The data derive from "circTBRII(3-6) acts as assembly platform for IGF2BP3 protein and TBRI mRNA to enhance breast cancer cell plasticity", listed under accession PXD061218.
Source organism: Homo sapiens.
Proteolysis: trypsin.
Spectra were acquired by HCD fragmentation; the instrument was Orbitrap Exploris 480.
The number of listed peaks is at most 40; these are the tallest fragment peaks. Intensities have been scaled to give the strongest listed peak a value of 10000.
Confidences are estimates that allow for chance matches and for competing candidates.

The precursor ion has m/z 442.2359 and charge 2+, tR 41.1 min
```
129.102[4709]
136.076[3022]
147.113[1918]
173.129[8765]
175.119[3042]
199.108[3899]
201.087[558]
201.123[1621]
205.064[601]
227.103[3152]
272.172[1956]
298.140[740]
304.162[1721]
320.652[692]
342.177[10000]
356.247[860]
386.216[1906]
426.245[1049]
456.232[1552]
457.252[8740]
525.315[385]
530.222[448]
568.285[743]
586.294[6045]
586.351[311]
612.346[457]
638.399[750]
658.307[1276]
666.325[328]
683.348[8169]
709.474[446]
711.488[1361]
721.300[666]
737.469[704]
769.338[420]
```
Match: SLPEAGPGR
Match confidence: confident, 99%
Mass error: +1.5 ppm
Matched intensity: 70%
Cleavages seen: 5 of 8
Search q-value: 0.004
Protein: Pro-adrenomedullin (ADM, P35318)
Position in protein: 153-161
Taxon: Homo sapiens
Precursor neutral mass: 882.457 Da
Residues whose order the peaks leave open: S1-L2, G6-G8
Annotation: 173.13 = a(2), 175.12 = y(1), 199.11 = int PE-28, 201.09 = int EA, 201.12 = b(2), 227.10 = int PE, 298.14 = int PEA, 342.18 = y(7)(2+), 386.22 = y(4), 457.25 = y(5), 568.29 = y(6)-18, 586.29 = y(6), 666.33 = y(7)-17, 683.35 = y(7)